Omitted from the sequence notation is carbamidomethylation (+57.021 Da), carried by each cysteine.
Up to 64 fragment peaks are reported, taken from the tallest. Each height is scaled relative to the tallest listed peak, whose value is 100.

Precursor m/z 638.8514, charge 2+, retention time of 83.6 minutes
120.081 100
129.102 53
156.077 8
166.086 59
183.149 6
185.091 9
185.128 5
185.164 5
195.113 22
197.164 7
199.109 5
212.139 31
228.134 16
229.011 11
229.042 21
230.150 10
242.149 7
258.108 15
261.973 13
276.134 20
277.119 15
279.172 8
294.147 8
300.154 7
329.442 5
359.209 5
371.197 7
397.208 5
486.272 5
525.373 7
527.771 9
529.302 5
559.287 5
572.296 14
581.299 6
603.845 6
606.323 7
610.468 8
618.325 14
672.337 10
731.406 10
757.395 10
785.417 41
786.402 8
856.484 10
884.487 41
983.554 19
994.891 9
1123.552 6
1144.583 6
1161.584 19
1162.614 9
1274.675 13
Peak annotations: 120.08 [immonium F]; 166.09 [y1]; 276.13 [y2-H2O]; 277.12 [y2-NH3]; 294.15 [y2]; 300.15 [int ADI]; 397.21 [int PADI]; 486.27 [b4]; 672.34 [b6]; 785.42 [b7]; 884.49 [b8]; 983.55 [b9]
Sequences that fit: {"KPYPADIVVQF": "very high, 99%"}
Monoisotopic mass: 1275.6863 Da
Matched intensity: 42%
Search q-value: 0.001
From protein: Contactin-1 (CNTN1, Q12860)
Position in protein: 238-248
Organism: Homo sapiens
Measured neutral mass: 1275.688 Da
Order not fixed by the main ion series: K1-P4, A5-D6

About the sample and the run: The sample was obtained from Homo sapiens. Recorded for this sample: material: frontal cortex; clinical group: Alzheimer's disease. Proteins were cut into peptides with Lys-N. Instrument = Orbitrap Eclipse; fragmentation = HCD.